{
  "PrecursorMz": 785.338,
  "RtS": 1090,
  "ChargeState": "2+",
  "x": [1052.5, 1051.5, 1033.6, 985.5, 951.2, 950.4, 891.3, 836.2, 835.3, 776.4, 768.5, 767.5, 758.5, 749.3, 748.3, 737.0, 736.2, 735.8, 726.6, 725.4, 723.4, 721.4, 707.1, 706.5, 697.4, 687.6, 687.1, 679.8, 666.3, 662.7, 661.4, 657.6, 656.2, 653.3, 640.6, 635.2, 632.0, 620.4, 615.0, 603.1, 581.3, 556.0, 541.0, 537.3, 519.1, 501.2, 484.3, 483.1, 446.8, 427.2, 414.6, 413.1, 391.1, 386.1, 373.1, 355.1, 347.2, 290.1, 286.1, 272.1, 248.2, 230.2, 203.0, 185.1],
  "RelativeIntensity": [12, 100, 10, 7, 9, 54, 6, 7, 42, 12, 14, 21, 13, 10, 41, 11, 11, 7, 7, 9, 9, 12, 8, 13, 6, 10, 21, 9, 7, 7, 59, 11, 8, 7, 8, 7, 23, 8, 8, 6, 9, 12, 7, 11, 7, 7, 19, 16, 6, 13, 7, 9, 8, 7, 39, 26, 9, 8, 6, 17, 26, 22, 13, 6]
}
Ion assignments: 185.1 is b2-H2O; 203.0 is b2; 230.2 is y2-H2O; 248.2 is y2; 272.1 is b3-H2O; 290.1 is b3; 347.2 is y3; 373.1 is b4-H2O; 386.1 is y4-H2O; 391.1 is b4; 501.2 is b5-H2O; 519.1 is b5; 603.1 is b6-NH3; 620.4 is b6; 661.4 is y6; 748.3 is y7; 749.3 is y7 13C; 776.4 is p-H2O++; 835.3 is y8; 836.2 is y8 13C; 891.3 is b9-H2O; 950.4 is y9; 1051.5 is y10; 1052.5 is y10 13C
Assignment: DSSTQTDSSPC[+57.0215]GVTK
Certainty: near certain
Calculated mass: 1568.6624 Da; Share of listed intensity explained: 55%; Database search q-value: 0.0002; Protein match: Sperm-associated antigen 5 (Spag5, Q7TME2); Protein positions: 439-453; Taxon: Mus musculus; Observed mass: 1568.661 Da; Order taken from the database: D1-S2, P10-G12, T14-K15

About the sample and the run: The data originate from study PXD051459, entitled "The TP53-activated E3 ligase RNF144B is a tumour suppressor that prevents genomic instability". The specimen is from Mus musculus. Experimental condition: material: oncogene-expressing (E1A, HRas G12V) mouse embryonic fibroblasts; genotype: control shRNA (Renilla); medium: DMEM with 10% FBS. The protein sample was treated with trypsin for digestion. Fragmentation was carried out by HCD, with Orbitrap Eclipse as the instrument. Fragment masses are of low resolution, good to about 0.5 m/z.